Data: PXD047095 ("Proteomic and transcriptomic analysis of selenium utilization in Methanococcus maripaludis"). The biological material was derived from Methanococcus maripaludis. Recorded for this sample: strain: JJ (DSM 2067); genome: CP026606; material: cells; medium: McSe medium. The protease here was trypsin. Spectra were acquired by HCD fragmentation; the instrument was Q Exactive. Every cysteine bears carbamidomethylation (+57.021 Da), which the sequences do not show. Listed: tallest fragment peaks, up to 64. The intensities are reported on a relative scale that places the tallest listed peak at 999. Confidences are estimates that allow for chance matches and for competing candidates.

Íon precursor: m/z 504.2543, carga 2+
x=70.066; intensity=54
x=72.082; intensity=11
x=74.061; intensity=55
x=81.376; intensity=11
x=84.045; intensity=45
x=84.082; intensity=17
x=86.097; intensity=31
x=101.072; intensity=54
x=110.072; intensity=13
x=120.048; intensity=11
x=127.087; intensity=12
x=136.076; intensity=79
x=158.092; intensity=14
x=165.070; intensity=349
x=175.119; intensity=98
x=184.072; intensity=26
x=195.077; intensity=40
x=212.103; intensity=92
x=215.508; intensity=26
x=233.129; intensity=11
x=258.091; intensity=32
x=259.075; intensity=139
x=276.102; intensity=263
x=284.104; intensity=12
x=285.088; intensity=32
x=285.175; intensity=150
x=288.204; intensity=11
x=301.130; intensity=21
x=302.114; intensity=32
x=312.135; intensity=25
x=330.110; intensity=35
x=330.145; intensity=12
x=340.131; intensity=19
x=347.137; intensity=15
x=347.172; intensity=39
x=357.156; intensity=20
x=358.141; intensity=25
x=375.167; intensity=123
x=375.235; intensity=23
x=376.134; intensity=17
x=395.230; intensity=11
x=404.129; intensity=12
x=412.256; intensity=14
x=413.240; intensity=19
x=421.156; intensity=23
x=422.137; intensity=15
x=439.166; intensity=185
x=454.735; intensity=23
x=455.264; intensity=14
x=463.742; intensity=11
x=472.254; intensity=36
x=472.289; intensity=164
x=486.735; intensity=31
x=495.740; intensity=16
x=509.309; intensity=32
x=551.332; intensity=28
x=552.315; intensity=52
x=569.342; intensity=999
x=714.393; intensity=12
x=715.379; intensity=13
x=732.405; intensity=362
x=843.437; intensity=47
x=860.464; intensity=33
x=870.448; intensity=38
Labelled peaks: y_1 at 175.119; y_2 at 288.204; y_3 at 375.235; y_4 at 472.289; y_5 at 569.342; y_5^2+ at 285.175; y_6 at 732.405; y_7 at 860.464; b_2 at 276.102; b_3 at 439.166; y_1-17 at 158.092; y_4-17 at 455.264; y_5-18 at 551.332; y_5-17 at 552.315; y_6-18 at 714.393; y_6-17 at 715.379; y_7-17 at 843.437; b_2-64 at 212.103; b_2-18 at 258.091; b_2-17 at 259.075; b_3-64 at 375.167; b_3-18 at 421.156; b_3-17 at 422.137; a_1 at 120.048; precursor-64^2+ at 472.254; precursor-17^2+ at 495.740; internal PPSI at 395.230; imm. P at 70.066; imm. Q-17 at 84.045; imm. L/I at 86.097; imm. Q at 101.072; imm. Y at 136.076
Peptide candidates:
  M(ox)QYPPSIR, near certain
PTMs: oxidation on M1 | Calculated monoisotopic mass: 1006.4906 Da | Intensity explained: 75%